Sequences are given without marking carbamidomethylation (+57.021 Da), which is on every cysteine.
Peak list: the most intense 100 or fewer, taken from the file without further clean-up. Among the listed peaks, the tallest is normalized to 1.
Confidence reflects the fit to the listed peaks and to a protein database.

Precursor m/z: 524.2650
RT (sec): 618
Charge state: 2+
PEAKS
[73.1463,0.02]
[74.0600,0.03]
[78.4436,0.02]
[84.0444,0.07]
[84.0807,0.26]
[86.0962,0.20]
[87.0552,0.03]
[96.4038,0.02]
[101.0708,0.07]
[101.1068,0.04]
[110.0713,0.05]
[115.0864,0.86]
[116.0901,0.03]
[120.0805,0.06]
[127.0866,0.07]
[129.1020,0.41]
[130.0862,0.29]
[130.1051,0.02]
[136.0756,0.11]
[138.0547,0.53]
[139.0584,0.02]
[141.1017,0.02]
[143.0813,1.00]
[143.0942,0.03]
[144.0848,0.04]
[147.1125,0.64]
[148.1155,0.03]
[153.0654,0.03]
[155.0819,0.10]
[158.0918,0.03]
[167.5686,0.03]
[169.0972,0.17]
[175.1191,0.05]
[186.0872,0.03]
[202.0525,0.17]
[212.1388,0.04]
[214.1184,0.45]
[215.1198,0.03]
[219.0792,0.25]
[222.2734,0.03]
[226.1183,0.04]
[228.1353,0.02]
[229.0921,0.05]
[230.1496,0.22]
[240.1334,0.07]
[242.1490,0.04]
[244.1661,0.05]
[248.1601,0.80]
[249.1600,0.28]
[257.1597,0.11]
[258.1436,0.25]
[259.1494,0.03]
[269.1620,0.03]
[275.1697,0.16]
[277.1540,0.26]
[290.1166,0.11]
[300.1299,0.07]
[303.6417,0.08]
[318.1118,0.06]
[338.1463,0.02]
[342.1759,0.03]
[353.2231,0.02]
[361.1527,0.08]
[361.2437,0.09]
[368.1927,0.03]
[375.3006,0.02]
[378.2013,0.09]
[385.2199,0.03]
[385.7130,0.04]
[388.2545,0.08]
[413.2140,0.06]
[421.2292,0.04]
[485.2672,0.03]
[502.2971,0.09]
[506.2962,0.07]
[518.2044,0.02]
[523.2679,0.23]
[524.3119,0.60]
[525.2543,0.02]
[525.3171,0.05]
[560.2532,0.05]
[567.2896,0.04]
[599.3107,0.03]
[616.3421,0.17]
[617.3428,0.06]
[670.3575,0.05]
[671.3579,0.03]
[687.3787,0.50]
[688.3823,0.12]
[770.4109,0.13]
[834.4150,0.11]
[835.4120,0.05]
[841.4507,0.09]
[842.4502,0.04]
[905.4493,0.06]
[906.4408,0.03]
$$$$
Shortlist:
- AAAM[Oxidation]ANNLQK: very high
Modifications: oxidation on M4
Elemental formula: C42H74N14O15S
Calculated monoisotopic mass: 1046.5179 Da
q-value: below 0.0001
Protein: RNA-binding protein 39 (RBM39, Q14498)
Organism: Homo sapiens
Observed mass: 1046.515 Da
Order not shown by the fragments: none
Marked peaks: 143.0813: b2, 115.0864: a2, 147.1125: y1, 687.3787: y6, 214.1184: b3, 129.1020: y1-H2O, 130.0862: y1-NH3, 84.0807: imm(K-NH3), 219.0792: internal-AM[Oxidation], 258.1436: y2-NH3, 86.0962: imm(L/I), 616.3421: y5, 275.1697: y2, 770.4109: y7-CH4SO, 688.3823: y6 iso1, 290.1166: internal-AAM[Oxidation], 834.4150: y7, 257.1597: y2-H2O, 502.2971: y4, 841.4507: y8-CH4SO, 388.2545: y3, 361.1527: b4, 84.0444: imm(Q-NH3), 300.1299: internal-ANN, 101.0708: imm(Q), 413.2140: internal-ANNL, 905.4493: y8, 617.3428: y5 iso1, 229.0921: internal-NN, 670.3575: y6-NH3, 835.4120: y7 iso1, 144.0848: b2 iso1, 842.4502: y8-CH4SO iso1, 242.1490: internal-LQ, 101.1068: imm(K), 342.1759: internal-NNL, 186.0872: internal-AN, 148.1155: y1 iso1, 599.3107: y5-NH3, 259.1494: y2-NH3 iso1, 116.0901: a2 iso1, 215.1198: b3 iso1, 87.0552: imm(N), 368.1927: b5-CH4SO, 485.2672: y4-NH3, 158.0918: internal-AN-CO, 671.3579: y6-NH3 iso1, 130.1051: y1-H2O iso1, 228.1353: internal-NL

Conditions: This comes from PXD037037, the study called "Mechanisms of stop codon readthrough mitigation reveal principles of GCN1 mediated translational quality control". Species in the dataset: Caenorhabditis elegans and Homo sapiens. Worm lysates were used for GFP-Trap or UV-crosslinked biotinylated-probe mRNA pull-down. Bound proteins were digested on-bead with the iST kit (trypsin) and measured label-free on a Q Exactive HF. Peptides were produced with trypsin as the protease. Peptides were fragmented with HCD and the spectra were recorded on Q Exactive HF.